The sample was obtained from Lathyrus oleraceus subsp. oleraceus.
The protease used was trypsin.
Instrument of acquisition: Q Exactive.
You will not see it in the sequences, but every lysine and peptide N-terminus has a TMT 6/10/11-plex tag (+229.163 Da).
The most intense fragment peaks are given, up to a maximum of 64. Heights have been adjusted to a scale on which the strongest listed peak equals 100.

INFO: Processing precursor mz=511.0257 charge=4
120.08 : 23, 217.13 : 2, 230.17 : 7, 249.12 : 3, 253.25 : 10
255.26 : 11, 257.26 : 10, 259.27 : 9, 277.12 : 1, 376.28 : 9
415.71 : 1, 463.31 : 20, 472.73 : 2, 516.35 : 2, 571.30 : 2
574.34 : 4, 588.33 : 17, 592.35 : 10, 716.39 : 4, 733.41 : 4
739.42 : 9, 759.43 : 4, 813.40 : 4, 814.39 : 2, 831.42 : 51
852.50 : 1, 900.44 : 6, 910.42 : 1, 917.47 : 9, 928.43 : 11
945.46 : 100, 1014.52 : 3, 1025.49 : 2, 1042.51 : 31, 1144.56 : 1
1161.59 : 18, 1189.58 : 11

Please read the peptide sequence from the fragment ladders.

Precursor neutral mass is 2040.074 Da (m/z 511.0257, charge state 4+).

Stepping through the y ions from the C-terminus, beginning from water plus a proton (19.018):
y1 376.28: +357.26 = K(+229.16)
y2 463.31: +87.03 = S
y3 592.35: +129.04 = E
y4 739.42: +147.07 = F
y5 852.50: +113.08 = L/I
From the last y ion up to MH+: 1188.58 = residues left unassigned

b ladder as read from the N-terminus, with a proton (1.007) as the base:
b? 588.33: +587.32 = residues left unassigned
b? 716.39: +128.06 = Q
b? 831.42: +115.03 = D
b? 945.46: +114.04 = N
b? 1042.51: +97.05 = P
b? 1189.58: +147.07 = F

The steps fix <gap 587.32>QDNPFLFESK, where a mass stands for residues that they leave open. Leu and Ile weigh the same, so both are written L.

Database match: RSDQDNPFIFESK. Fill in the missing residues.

[TMT6plex]-RSD accounts for the 587.32 gap (calc. 587.323).
The peptide's calculated mass is 2040.068 Da.

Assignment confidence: 0.99
Ion assignments: 376.28 y1, 463.31 y2, 592.35 y3, 739.42 y4, 852.50 y5, 588.33 b3, 716.39 b4, 831.42 b5, 945.46 b6, 1042.51 b7, 1189.58 b8, 574.34 y3-18, 571.30 b3-17, 813.40 b5-18, 814.39 b5-17, 928.43 b6-17, 1025.49 b7-17, 917.47 a6, 1014.52 a7, 1161.59 a8, 249.12 internal FE-28, 277.12 internal FE, 120.08 immonium F, 230.17 intact tag